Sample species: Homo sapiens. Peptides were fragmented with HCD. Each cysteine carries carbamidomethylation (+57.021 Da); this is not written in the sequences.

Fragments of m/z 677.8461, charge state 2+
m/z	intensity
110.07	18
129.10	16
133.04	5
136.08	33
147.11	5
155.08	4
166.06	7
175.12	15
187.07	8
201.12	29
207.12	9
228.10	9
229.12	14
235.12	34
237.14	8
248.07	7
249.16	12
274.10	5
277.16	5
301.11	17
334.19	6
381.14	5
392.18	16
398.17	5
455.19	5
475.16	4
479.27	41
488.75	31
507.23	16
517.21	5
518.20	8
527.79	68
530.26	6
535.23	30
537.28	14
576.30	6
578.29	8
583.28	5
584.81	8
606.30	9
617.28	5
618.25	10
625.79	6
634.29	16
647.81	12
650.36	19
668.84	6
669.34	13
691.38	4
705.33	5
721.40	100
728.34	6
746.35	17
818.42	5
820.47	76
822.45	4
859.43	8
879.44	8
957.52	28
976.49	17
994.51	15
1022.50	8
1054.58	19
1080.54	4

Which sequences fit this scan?
* ADNPHVALYQAR (99%)

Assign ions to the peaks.
Imm-H (110.07), Imm-Y (136.08), y1 (175.12), b2 (187.07), int. PH-CO (207.12), int. PH (235.12), int. HV (237.14), int. LY-CO (249.16), int. LY (277.16), b3 (301.11), int. PHV (334.19), b4-NH3 (381.14), b4 (398.17), y8²⁺ (479.27), a5 (507.23), b5-NH3 (518.20), y9²⁺ (527.79), b5 (535.23), y4 (537.28), y10-NH3²⁺ (576.30), y10²⁺ (584.81), a6 (606.30), b6 (634.29), y5 (650.36), precursor-H2O²⁺ (668.84), precursor-NH3²⁺ (669.34), b7 (705.33), y6 (721.40), b8 (818.42), y7 (820.47), y8 (957.52), y9 (1054.58)

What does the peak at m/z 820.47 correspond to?
It is y7 at m/z 820.47: the last 7 residues (VALYQAR), charge 1+.

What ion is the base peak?
mz=721.40; ion=y6; description=the last 6 residues (ALYQAR), charge 1+

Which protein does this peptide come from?
Hypoxia up-regulated protein 1 (HYOU1, Q9Y4L1), residues 108 to 119.